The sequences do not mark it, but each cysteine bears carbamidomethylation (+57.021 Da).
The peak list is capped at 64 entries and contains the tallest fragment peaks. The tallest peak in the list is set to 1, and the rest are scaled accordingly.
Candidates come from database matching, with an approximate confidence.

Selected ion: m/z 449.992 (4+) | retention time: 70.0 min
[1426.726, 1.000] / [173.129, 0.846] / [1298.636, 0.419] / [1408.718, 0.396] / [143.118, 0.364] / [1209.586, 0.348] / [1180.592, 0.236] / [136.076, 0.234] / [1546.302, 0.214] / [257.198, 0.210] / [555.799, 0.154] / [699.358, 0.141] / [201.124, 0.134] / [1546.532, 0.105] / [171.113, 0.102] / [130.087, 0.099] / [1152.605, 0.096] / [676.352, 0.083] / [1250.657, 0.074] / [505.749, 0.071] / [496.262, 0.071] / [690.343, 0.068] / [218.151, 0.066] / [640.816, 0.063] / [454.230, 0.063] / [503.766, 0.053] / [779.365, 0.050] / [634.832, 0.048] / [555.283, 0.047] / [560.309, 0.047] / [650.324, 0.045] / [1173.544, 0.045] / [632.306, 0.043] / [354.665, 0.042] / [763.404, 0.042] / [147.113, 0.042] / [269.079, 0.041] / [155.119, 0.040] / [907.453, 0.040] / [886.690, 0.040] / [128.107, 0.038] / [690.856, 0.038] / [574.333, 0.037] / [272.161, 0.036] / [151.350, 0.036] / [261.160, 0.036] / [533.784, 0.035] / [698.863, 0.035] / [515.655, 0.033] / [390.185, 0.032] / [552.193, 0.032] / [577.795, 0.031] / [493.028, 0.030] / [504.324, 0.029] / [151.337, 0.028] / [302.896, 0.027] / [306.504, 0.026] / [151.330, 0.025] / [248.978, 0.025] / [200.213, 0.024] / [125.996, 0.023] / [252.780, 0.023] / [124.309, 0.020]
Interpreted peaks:
* 147.113 = y(1) +K
* 218.151 = y(2) +A
* 907.453 = y(8)
* 454.230 = y(8)^2
* 503.766 = y(9)^2 +V
* 560.309 = y(10)^2 +L
* 1426.726 = y(13) +GSY
* 763.404 = y(14)^2 +V
* 201.124 = b(2) +TV
* 272.161 = b(3) +A
* 130.087 = y(1)-NH3
* 676.352 = y(12)-H2O^2
* 1408.718 = y(13)-H2O
* 173.129 = a(2)
* 143.118 = internal VA-CO
* 171.113 = internal VA
* 136.076 = Imm-Y
Proposed peptide: TVAVGSYLVPILEAQAK and a calcium ion in place of two protons (+37.947 Da), position not fixed by the fragments
P(correct): 90%
Close rivals: none
Neutral mass: 1795.939 Da

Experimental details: Sample details: organism: Treponema phagedenis; material: cell pellet. Digestion enzyme: trypsin. Which instrument? Q Exactive.